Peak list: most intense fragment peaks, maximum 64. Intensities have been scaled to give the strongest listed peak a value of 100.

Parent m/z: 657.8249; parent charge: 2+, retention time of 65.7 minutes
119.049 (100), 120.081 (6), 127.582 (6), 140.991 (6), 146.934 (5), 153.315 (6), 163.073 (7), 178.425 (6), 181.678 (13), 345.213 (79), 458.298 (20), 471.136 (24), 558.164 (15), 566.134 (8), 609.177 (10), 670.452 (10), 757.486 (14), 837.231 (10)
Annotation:
m/z 345.213: y(3) +PTK
m/z 458.298: y(4) +I
m/z 670.452: y(6) +IV
m/z 757.486: y(7) +S
m/z 471.136: b(4)
m/z 558.164: b(5) +S
Plausible peptides:
* [Gln->pyro-Glu]-QDEDSSIVIPTK, very likely, 90%
Elemental formula: C56H91N13O23
Explained intensity: 47%
Backbone bonds with an ion: 5 of 11
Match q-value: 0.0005

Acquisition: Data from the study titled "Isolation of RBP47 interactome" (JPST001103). The sample was obtained from Arabidopsis thaliana. Conditions of this sample: material: leaf; extract: anti-GFP immunoprecipitate, on-bead tryptic digest. Protein cleavage by trypsin. The instrument in this experiment was LTQ Orbitrap.